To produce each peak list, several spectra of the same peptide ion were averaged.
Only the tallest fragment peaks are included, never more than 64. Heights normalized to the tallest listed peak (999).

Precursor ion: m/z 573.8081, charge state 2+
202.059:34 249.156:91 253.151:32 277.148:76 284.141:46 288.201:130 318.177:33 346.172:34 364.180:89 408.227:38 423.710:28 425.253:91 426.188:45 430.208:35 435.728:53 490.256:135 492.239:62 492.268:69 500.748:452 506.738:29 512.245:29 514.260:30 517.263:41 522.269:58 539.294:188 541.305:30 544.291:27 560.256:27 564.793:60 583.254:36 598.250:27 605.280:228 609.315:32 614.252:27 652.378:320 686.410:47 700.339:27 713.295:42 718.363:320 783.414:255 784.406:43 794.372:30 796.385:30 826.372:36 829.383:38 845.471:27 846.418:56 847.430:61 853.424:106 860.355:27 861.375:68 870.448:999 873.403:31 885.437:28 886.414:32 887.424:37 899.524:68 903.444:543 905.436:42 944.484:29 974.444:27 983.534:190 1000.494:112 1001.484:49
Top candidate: YLSMLNHLR [firm]
Mods: none; Share of listed intensity explained: 48%; Order taken from the database: L8-R9
Explained peaks: y7 870.448 | y5 652.378 | y6 783.414 | y8 983.534 | y4 539.294 | y2 288.201 | y7-NH3 853.424 | a2 249.156 | y3 425.253 | b3 364.180 | b2 277.148 | y8^2+ 492.268 | p-H2O^2+ 564.793 | y4-NH3 522.269 | y7^2+ 435.728 | y6 isotope 784.406 | y3-NH3 408.227 | b7^2+ 430.208 | b3-H2O 346.172 | y5-NH3^2+ 318.177

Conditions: Sample organism: Zea mays. Fragmentation by CID.